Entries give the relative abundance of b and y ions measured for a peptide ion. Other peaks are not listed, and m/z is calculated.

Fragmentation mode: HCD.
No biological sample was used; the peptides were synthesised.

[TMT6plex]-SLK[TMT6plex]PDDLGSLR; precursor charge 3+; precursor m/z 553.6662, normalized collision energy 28
  peak 175.12 I=140 y1
  peak 317.20 I=20 b1
  peak 394.28 I=150 b3^2
  peak 430.29 I=20 b2
  peak 500.32 I=490 b5^2
  peak 545.34 I=480 y5
  peak 557.83 I=999 b6^2
  peak 614.37 I=40 b7^2
  peak 615.36 I=50 y9^2
  peak 642.88 I=70 b8^2
  peak 660.37 I=210 y6
  peak 671.90 I=40 y10^2
  peak 686.40 I=160 b9^2
  peak 742.94 I=130 b10^2
  peak 872.45 I=70 y8

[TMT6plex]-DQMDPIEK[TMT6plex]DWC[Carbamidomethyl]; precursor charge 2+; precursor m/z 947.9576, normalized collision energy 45
  peak 179.05 I=70 y1
  peak 345.20 I=999 b1
  peak 365.13 I=10 y2
  peak 473.26 I=490 b2
  peak 604.30 I=170 b3
  peak 719.32 I=599 b4
  peak 765.90 I=20 b9^2
  peak 816.38 I=60 b5
  peak 837.41 I=50 y4
  peak 929.46 I=30 b6
  peak 966.46 I=30 y5
  peak 1058.50 I=20 b7
  peak 1176.59 I=30 y7

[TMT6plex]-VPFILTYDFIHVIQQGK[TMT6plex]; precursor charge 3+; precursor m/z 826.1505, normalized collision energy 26
  peak 329.24 I=608 b1
  peak 376.28 I=113 y1
  peak 433.30 I=330 y2
  peak 519.82 I=463 y7^2
  peak 561.36 I=350 y3
  peak 576.36 I=82 y8^2
  peak 649.89 I=144 y9^2
  peak 686.44 I=62 b4
  peak 689.41 I=566 y4
  peak 788.44 I=927 b11^2
  peak 788.94 I=824 y11^2
  peak 799.53 I=82 b5
  peak 802.50 I=999 y5
  peak 837.98 I=989 b12^2
  peak 839.46 I=113 y12^2
  peak 894.52 I=618 b13^2
  peak 896.00 I=62 y13^2
  peak 901.57 I=340 y6
  peak 958.55 I=268 b14^2
  peak 1022.58 I=288 b15^2
  peak 1038.63 I=247 y7
  peak 1074.61 I=587 y16^2
  peak 1178.67 I=155 b8
  peak 1325.73 I=72 b9
  peak 1438.82 I=299 b10